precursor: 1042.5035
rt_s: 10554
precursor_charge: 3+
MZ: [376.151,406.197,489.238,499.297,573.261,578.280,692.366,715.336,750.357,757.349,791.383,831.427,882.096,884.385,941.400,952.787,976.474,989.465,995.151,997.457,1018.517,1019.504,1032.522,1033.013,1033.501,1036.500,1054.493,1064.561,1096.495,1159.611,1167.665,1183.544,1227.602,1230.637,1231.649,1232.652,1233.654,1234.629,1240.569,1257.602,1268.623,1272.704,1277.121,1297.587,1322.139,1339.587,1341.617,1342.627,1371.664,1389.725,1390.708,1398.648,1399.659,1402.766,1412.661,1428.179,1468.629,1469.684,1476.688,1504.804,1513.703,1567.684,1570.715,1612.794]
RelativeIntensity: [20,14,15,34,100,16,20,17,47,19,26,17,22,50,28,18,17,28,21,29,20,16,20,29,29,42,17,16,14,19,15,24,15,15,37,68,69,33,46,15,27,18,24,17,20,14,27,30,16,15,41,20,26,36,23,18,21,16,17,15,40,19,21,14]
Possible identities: {"AAGAGGGTTAK[+57.0215]DELGNAITATGWLSSHPEGDR": "20%", "AAGAGGGTTAKD[+57.0215]ELGNAITATGWLSSHPEGDR": "10%", "AAGAGGGTTAKDE[+57.0215]LGNAITATGWLSSHPEGDR": "10%"}
Precursor neutral mass: 3124.489 Da
Peak labels (first sequence): y5+ (573.26); b10+ (715.34); b17++ (750.36); y14++ (757.35); y8+ (884.39); y9+ (997.46); precursor-H2O+++ (1036.50); y10+ (1183.54); y11+ (1240.57); b14+ (1257.60); b27-NH3++ (1268.62); b27++ (1277.12); b15-NH3+ (1297.59); y12+ (1341.62); y12+ isotope (1342.63); y27++ (1399.66); y13+ (1412.66); y28++ (1428.18); y14+ (1513.70); b18+ (1612.79)

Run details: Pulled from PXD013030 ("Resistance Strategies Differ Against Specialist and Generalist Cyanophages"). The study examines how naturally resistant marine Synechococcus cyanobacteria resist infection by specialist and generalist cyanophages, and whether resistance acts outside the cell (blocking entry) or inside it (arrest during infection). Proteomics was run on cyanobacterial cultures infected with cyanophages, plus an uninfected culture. Recorded for this sample: organism: Synechococcus; treatment: uninfected. Proteolysis was carried out with trypsin. Fragmentation was carried out by HCD, with Q Exactive as the instrument.